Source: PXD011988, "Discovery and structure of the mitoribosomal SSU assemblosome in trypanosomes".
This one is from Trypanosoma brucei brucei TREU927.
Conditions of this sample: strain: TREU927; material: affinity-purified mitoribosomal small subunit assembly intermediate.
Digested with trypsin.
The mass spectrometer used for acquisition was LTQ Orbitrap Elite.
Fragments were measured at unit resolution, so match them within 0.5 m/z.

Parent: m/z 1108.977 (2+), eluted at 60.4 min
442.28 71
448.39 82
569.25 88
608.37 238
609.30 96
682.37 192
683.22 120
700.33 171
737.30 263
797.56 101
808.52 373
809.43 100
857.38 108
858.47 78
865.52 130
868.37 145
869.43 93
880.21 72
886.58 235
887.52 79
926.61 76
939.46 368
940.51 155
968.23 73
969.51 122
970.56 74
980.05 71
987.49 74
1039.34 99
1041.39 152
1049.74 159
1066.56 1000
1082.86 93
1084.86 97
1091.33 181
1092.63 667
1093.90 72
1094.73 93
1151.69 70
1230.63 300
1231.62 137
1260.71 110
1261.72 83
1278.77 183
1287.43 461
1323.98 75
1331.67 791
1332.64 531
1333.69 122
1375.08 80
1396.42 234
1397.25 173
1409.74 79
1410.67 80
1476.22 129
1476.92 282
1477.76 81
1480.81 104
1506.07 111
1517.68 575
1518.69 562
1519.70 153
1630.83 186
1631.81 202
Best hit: EEAEQLWTQYMAEC[Carbamidomethyl]SDVK (prob. 99%)
Modifications: carbamidomethylation on C14 | Elemental formula: C94H141N23O35S2 | Calculated mass: 2215.9402 Da | Intensity explained: 56% | Backbone bonds with an ion: 11 of 17 | Source protein: Large ribosomal subunit protein uL29m (Tb09.160.5240, Q38EM7) | Species: Trypanosoma brucei | Measured neutral mass: 2215.939 Da | Order not fixed by the main ion series: A3-E4, Q9-Y10, S15-K18
Peak identities: 448.39 -> y4, 608.37 -> y5, 737.30 -> y6, 808.52 -> y7, 939.46 -> y8, 1230.63 -> y10, 1331.67 -> y11, 1517.68 -> y12, 1630.83 -> y13, 880.21 -> y14^2, 980.05 -> y16^2, 700.33 -> b6, 886.58 -> b7, 987.49 -> b8, 1278.77 -> b10, 1409.74 -> b11, 1480.81 -> b12, 442.28 -> b4-NH3, 569.25 -> b5-H2O, 682.37 -> b6-H2O, 868.37 -> b7-H2O, 969.51 -> b8-H2O, 1260.71 -> b10-H2O, 609.30 -> y5 13C, 809.43 -> y7 13C, 887.52 -> b7 13C, 940.51 -> y8 13C, 1231.62 -> y10 13C, 1261.72 -> b10-H2O 13C, 1332.64 -> y11 13C, 1410.67 -> b11 13C, 1518.69 -> y12 13C, 1631.81 -> y13 13C